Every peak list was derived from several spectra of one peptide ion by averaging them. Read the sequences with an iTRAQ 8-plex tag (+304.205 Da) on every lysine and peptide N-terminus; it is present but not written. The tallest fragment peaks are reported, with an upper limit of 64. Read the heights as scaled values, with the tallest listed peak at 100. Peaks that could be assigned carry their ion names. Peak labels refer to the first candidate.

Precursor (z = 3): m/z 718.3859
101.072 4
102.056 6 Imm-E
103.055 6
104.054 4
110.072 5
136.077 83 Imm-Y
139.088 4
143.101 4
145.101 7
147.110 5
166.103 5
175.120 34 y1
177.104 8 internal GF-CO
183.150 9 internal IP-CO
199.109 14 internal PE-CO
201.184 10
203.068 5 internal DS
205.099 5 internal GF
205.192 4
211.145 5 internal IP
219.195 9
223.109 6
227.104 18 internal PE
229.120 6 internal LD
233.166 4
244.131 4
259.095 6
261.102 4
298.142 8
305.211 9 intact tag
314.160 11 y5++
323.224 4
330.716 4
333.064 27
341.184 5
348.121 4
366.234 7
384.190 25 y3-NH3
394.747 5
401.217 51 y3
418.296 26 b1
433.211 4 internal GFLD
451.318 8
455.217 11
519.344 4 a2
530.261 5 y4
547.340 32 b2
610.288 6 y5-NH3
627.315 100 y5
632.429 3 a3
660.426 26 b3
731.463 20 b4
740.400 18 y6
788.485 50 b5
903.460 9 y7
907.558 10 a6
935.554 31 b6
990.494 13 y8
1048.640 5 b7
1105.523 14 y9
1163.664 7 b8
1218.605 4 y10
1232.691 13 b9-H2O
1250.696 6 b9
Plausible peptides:
#1 LELAGFLDSYIPEPER, probability 0.99
Modifications: only the fixed ones
Chemical formula: C92[13C]7H153N22[15N]O30
Calculated mass: 2152.1359 Da
Explained intensity: 80%
Bonds covered: 14 of 15
Stretches of unproven order: P14-E15

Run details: Species: Escherichia coli. Fragmentation mode: HCD.